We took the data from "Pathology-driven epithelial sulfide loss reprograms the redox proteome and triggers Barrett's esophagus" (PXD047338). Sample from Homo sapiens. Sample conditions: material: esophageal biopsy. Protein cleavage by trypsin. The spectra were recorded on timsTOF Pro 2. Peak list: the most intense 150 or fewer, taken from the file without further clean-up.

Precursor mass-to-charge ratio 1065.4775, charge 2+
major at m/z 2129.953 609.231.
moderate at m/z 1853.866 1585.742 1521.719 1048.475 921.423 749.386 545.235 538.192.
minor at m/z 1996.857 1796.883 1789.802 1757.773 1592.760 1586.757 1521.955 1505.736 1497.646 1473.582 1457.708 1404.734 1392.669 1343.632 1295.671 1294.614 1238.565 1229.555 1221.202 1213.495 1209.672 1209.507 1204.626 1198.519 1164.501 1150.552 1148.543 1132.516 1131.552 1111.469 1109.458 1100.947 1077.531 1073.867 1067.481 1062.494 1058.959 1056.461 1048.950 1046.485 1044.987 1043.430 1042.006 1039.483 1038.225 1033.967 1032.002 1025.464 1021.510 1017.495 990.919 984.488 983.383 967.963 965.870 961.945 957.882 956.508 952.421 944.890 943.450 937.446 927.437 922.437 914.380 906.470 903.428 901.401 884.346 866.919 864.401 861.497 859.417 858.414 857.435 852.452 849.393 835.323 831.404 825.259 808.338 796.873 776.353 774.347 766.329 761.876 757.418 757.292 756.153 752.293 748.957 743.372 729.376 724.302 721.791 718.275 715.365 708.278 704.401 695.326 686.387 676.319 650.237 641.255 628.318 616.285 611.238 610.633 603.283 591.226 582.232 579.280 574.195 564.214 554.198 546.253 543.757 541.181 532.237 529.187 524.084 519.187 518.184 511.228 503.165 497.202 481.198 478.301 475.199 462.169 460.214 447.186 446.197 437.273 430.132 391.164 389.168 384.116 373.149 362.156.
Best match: M[+15.9949]ENFAPEFQVGDGIGM[+15.9949]DLK, very strong
Monoisotopic mass: 2128.9445 Da; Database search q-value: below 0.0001; Source protein: Serine/threonine-protein kinase RIO3 (RIOK3, O14730); Taxon: Homo sapiens; Observed mass: 2128.940 Da; Stretches of unproven order: M1-E2, N3-F4, P6-E7, Q9-V10, G13-I14, G15-K19
Assignments:
- b4, 538.192
- b5-CH4SO, 545.235
- y5, 579.280
- b5-H2O, 591.226
- b5, 609.231
- y7, 749.386
- y15++, 796.873
- b7, 835.323
- y9-CH4SO, 857.435
- y8, 864.401
- y9-H2O, 903.428
- y9, 921.423
- y17++, 927.437
- parent-H2O++, 1056.461
- y11, 1148.543
- b10, 1209.507
- y14, 1521.719
- y15, 1592.760
- y17, 1853.866
- parent, 2129.953